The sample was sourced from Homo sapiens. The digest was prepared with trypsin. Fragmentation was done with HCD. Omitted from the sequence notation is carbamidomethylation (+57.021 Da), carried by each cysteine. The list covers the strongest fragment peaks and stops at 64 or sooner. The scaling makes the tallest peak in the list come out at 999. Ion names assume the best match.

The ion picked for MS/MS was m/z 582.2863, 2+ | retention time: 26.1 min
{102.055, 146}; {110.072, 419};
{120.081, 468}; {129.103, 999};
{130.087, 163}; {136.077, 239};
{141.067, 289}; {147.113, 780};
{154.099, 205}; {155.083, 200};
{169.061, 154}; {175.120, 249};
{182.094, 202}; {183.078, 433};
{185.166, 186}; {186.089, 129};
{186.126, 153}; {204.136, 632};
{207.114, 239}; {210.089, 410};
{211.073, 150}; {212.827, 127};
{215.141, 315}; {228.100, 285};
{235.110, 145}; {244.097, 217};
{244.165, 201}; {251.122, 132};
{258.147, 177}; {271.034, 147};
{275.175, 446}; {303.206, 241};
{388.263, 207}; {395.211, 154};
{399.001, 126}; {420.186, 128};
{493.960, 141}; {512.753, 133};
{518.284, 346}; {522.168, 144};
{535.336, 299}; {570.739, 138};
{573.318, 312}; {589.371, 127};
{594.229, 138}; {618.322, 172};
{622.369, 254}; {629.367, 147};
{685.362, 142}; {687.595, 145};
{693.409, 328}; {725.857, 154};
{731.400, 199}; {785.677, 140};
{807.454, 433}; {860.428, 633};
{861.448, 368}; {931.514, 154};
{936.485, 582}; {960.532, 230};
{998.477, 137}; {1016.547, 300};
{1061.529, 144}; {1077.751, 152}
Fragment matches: {"102.055": "imm(E)", "120.081": "imm(F)", "129.103": "y1-H2O", "130.087": "y1-NH3", "147.113": "y1", "210.089": "b2-H2O", "211.073": "b2-NH3", "228.100": "b2", "258.147": "y2-NH3", "275.175": "y2", "395.211": "y7-H2O^2+", "420.186": "internal NASF", "936.485": "y8"}
Candidate: (ac)-ANENASFLQK (probable, 90%)
Formula: C50H78N14O18
Monoisotopic mass: 1162.5619 Da
Error: -3.3 ppm
Protein's organism: Homo sapiens
Observed mass: 1162.558 Da
Residues whose order the peaks leave open: A1-N2, E3-L8